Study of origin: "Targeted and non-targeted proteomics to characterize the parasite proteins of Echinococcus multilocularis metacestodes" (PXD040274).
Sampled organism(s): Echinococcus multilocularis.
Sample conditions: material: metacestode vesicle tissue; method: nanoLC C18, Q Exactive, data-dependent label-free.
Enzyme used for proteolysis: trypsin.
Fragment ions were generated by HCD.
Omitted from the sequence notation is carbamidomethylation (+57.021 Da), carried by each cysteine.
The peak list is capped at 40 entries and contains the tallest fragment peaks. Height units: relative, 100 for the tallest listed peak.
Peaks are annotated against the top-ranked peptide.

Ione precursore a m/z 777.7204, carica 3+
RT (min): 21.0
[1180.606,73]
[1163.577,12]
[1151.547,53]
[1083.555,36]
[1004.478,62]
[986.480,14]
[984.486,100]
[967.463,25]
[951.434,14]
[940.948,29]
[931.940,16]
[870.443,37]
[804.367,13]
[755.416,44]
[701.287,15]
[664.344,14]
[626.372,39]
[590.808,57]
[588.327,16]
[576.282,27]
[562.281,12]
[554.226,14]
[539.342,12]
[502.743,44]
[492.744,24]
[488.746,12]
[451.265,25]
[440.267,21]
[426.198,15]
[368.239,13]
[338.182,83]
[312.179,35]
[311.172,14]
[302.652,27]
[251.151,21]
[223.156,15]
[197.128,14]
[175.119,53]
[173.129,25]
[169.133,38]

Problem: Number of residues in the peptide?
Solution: It contains 20 residues.

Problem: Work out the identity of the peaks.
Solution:
int. PV-CO 169.133
a2 173.129
y1 175.119
int. PV 197.128
int. HI-CO 223.156
int. HI 251.151
int. PVN 311.172
y2 312.179
b3 338.182
int. PVND 426.198
b4 451.265
y8(2+) 492.744
b9(2+) 502.743
y4 539.342
b10(2+) 576.282
b5 588.327
y10(2+) 590.808
y5 626.372
y11(2+) 664.344
y6 755.416
y7 870.443
y16-H2O(2+) 931.940
y16(2+) 940.948
y8-NH3 967.463
y8 984.486
b9 1004.478
y9 1083.555
b10 1151.547
y10-NH3 1163.577
y10 1180.606

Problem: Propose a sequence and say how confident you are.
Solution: TVHIHTEGEFPVNDESVKHR
Est. probability: 0.99

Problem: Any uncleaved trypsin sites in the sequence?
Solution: 1 left uncut: after K18.

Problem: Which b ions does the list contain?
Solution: b3, b4, b5, b9 and b10.

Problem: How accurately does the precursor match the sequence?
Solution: Taking 777.7207 as the calculated m/z, the error equals -0.4 ppm.

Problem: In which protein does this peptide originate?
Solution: Acetyl coenzyme A hydrolase transferase (EmuJ_001087900, A0A068YM40), residues 87 to 106.